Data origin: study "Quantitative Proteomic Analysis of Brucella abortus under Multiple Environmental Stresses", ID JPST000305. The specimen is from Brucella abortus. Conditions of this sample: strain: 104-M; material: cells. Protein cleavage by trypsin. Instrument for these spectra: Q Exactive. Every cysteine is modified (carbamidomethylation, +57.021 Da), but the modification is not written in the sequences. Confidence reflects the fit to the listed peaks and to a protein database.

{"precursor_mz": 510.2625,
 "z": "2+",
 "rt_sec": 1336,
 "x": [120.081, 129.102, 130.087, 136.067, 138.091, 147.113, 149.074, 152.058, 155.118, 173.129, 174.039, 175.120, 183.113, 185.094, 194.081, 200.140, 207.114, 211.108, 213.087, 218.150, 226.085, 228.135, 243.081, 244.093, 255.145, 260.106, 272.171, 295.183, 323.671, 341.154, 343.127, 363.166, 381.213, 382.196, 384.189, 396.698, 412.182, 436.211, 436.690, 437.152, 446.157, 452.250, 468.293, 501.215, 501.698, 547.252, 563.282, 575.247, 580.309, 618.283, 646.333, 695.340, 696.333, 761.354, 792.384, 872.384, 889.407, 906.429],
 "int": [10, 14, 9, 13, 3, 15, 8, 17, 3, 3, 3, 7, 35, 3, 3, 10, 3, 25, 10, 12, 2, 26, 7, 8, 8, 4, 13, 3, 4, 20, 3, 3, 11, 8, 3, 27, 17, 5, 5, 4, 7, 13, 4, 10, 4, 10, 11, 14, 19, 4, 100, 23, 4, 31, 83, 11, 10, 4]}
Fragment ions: y1 +K = 147.113; y2 +A = 218.150; y3 +Y = 381.213; y4 +A = 452.250; y5 +Q = 580.309; y6 +D = 695.340; y7 +P = 792.384; y7²⁺ = 396.698; y8 +N = 906.429; b2 +LN = 228.135; y1-H2O = 129.102; y1-NH3 = 130.087; y5-NH3 = 563.282; y8-NH3 = 889.407; b2-NH3 = 211.108; a2 = 200.140; int. PD-CO = 185.094; int. PD = 213.087; int. DQ = 244.093; int. QAY = 363.166; int. PDQA = 412.182; int. PDQAY = 575.247
Peptide call: LNPDQAYAK, 99%
PTMs: none | Formula: C45H70N12O15 | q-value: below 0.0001 | Protein match: DNA topoisomerase 4 subunit A (parC, Q57DZ5) | Location: 64-72 | Neutral mass: 1018.510 Da | Residues the ladder does not order: none